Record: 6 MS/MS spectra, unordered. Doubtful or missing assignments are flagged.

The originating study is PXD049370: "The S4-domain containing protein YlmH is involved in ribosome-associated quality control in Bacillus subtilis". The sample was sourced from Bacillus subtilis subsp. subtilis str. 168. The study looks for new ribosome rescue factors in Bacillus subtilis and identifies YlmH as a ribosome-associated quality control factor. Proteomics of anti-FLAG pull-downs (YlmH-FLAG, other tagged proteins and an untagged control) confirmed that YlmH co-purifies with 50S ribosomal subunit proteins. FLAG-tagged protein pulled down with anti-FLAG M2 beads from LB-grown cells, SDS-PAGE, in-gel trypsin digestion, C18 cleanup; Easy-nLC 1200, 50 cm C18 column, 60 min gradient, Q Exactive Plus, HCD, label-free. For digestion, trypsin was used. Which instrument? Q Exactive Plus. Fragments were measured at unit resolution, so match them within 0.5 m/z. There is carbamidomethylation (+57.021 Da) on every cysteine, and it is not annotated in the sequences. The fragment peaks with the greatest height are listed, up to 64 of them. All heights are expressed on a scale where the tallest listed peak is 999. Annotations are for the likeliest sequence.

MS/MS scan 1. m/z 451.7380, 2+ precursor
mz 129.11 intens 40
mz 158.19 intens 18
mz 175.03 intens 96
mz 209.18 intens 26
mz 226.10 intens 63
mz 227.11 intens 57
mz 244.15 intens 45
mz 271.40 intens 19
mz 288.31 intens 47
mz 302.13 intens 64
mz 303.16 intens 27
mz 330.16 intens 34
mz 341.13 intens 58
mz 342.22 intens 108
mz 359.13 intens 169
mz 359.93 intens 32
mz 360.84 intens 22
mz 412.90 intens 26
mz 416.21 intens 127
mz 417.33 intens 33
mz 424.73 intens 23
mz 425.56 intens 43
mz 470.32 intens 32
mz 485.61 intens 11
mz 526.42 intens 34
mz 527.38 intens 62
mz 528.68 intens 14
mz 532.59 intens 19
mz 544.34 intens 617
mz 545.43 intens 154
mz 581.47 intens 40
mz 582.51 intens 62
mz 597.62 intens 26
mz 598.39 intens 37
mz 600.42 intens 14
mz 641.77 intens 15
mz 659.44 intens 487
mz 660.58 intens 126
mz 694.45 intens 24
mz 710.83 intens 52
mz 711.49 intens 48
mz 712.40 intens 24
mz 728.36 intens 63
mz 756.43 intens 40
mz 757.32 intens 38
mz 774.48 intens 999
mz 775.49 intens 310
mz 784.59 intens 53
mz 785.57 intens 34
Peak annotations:
y1: 175.03
b2-18: 226.10
b2: 244.15
y2: 288.31
b3-18: 341.13
b3-17: 342.22
b3: 359.13
y3: 416.21
y3 isotope: 417.33
b4-17: 470.32
y4-17: 527.38
y4: 544.34
y4 isotope: 545.43
b5-17: 598.39
y5: 659.44
y5 isotope: 660.58
b6-17: 711.49
b6-17 isotope: 712.40
b6: 728.36
y6-18: 756.43
y6: 774.48
y6 isotope: 775.49
Putative IDs: {"KN[+0.9840]DQQIR": "99%"}

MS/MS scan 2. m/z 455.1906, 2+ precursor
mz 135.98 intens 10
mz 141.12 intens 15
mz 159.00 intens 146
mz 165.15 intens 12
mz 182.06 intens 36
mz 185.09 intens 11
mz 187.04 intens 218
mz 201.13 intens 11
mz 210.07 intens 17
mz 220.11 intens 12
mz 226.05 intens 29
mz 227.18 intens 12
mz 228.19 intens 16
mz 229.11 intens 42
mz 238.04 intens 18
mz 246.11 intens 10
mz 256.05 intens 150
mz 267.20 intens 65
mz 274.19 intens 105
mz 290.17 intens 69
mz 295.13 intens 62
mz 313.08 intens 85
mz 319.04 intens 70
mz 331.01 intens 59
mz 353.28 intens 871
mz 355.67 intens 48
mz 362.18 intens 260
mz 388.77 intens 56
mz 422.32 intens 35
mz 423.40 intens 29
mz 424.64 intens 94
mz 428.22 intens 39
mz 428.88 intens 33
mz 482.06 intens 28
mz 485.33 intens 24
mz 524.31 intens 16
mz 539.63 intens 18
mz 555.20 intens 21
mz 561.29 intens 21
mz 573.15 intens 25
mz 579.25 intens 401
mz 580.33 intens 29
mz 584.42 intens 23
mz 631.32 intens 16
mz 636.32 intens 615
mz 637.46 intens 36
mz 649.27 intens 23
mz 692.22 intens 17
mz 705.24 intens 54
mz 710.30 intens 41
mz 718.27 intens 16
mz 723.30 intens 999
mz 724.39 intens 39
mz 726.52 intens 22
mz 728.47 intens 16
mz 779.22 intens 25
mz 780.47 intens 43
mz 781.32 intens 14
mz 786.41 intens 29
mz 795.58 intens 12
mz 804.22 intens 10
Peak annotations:
a2: 159.00
y1: 182.06
b2: 187.04
b3-18: 256.05
b3: 274.19
y4^2+: 290.17
b4-18: 313.08
y2: 319.04
b4: 331.01
y6-18^2+: 353.28
y6^2+: 362.18
b5: 428.22
y3: 482.06
b6-18: 573.15
y4: 579.25
y4 isotope: 580.33
y5: 636.32
y5 isotope: 637.46
y6-18: 705.24
b7-18: 710.30
y6: 723.30
y6 isotope: 724.39
Putative IDs: {"DASGPYHY": "99%"}

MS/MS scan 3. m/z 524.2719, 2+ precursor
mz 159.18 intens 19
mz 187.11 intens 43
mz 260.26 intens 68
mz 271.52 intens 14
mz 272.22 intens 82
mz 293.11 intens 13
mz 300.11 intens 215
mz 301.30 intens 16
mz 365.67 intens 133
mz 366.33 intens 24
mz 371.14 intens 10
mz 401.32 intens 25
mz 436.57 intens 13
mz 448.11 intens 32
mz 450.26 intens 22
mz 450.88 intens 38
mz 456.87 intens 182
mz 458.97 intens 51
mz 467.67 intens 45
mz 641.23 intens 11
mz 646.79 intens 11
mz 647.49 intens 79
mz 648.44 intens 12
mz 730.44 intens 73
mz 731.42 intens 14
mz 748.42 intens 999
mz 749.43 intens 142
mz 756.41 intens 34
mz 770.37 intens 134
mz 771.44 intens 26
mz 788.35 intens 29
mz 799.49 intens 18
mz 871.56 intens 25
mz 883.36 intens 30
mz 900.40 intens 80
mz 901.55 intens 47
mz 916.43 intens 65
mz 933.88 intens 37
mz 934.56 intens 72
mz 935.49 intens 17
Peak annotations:
Imm-W: 159.18
y2: 260.26
a2: 272.22
b2: 300.11
y6-18^2+: 365.67
b3: 401.32
y5: 647.49
y5 isotope: 648.44
y6-18: 730.44
y6: 748.42
y6 isotope: 749.43
b6-18: 770.37
b6: 788.35
b7-18: 883.36
b7: 901.55
y7-18: 916.43
y7: 934.56
y7 isotope: 935.49
Putative IDs: {"IWTEEQ[+0.9840]IK": "98%"}

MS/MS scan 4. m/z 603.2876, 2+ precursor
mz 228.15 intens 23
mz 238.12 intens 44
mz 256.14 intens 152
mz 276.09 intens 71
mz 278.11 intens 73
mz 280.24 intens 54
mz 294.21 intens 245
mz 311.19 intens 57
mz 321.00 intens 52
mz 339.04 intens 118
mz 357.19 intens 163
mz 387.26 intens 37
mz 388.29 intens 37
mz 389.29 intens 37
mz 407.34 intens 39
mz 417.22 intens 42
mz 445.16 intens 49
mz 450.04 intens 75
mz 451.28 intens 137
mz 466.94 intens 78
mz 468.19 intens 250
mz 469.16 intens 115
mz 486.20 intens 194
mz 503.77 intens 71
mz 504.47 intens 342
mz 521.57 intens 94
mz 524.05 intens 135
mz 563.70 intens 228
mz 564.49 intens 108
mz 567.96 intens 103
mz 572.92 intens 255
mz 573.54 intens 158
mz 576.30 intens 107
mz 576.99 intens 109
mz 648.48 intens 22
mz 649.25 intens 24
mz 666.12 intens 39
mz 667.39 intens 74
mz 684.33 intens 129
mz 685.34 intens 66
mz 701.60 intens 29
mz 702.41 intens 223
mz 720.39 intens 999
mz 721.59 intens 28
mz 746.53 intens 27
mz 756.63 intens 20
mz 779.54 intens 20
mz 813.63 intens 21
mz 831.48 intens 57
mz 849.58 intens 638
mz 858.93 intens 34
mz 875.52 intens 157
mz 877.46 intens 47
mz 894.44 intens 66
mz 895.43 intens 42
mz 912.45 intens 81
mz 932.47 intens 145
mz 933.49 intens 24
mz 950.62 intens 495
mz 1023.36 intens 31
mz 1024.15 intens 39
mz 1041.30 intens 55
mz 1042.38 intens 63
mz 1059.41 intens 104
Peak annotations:
a2: 228.15
b2-18: 238.12
b2: 256.14
y2: 294.21
b3-18: 339.04
b3: 357.19
y3: 407.34
b4-18: 468.19
b4: 486.20
y4: 504.47
y9-18^2+: 524.05
b6-18: 684.33
b6 or y6-18: 702.41
y6: 720.39
y6 isotope: 721.59
y7-18: 831.48
y7: 849.58
b8-18: 894.44
b8: 912.45
y8-18: 932.47
y8: 950.62
b9-17: 1042.38
b9: 1059.41
Putative IDs: {"[+26.0157]-DNTEESPIFK": "80%"}

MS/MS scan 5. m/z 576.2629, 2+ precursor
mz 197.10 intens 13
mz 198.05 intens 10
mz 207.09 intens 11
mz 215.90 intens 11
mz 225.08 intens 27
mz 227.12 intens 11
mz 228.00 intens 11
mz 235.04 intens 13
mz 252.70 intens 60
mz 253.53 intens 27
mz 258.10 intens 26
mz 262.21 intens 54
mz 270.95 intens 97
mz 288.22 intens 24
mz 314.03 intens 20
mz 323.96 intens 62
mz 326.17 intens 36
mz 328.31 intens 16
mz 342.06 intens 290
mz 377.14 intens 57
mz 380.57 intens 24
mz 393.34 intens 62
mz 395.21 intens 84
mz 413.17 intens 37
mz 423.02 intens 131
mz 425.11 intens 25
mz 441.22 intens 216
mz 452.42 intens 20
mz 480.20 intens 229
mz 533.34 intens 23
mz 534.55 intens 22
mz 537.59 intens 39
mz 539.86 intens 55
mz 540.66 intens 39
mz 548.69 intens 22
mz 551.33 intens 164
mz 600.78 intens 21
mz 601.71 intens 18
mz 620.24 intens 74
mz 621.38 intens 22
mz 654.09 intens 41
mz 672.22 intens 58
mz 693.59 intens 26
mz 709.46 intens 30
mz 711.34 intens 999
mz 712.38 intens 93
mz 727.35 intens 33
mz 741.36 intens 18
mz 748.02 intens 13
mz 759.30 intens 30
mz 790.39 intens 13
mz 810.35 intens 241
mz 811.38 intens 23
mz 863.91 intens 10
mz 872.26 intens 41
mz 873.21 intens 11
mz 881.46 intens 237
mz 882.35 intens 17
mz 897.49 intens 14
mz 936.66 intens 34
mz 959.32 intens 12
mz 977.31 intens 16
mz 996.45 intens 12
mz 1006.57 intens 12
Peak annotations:
y2: 262.21
b2: 270.95
a3: 314.03
b3: 342.06
y3: 393.34
a4: 413.17
b4-18: 423.02
b4: 441.22
y4: 480.20
y5-18: 533.34
y5: 551.33
b6: 672.22
y6: 711.34
y6 isotope: 712.38
b7: 759.30
y7: 810.35
y7 isotope: 811.38
b8-18: 872.26
b8-18 isotope: 873.21
y8: 881.46
y8 isotope: 882.35
Putative IDs: {"[+42.0106]-LDAVCASMSR": "85%"}

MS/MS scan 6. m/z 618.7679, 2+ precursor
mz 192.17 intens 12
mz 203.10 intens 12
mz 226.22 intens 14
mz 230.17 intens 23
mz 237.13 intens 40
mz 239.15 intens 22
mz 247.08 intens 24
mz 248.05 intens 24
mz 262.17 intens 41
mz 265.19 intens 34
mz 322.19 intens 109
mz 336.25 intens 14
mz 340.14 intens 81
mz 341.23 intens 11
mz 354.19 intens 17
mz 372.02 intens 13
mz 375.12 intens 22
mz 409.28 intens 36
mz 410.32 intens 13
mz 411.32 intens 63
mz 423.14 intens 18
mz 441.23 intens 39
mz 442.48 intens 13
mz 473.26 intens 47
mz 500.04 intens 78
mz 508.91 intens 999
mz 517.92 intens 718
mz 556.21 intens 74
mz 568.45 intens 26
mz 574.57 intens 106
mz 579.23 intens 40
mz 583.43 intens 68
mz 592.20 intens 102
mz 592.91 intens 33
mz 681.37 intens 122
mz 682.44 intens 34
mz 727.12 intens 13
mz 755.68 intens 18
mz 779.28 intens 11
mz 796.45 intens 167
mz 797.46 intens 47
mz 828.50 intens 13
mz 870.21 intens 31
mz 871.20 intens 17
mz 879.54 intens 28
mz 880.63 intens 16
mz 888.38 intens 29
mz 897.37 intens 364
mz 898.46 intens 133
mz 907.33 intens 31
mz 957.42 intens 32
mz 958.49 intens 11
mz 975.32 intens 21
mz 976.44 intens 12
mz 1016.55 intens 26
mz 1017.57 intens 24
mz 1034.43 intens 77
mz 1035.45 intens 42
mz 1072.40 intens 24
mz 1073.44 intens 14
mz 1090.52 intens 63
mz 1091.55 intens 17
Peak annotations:
y2: 262.17
b3-18: 322.19
b3: 340.14
y3: 409.28
y3 isotope: 410.32
b4: 441.23
y9-18^2+: 508.91
y9^2+: 517.92
b5: 556.21
y10-18^2+: 574.57
y10^2+: 583.43
y6: 681.37
y6 isotope: 682.44
y7: 796.45
y7 isotope: 797.46
y8-18: 879.54
y8-18 isotope: 880.63
y8: 897.37
y8 isotope: 898.46
b9-18: 957.42
b9: 975.32
b9 isotope: 976.44
y9-18: 1016.55
y9: 1034.43
y9 isotope: 1035.45
b10-18: 1072.40
b10: 1090.52
b10 isotope: 1091.55
Putative IDs: {"AMHTDGNTFDK": "99%"}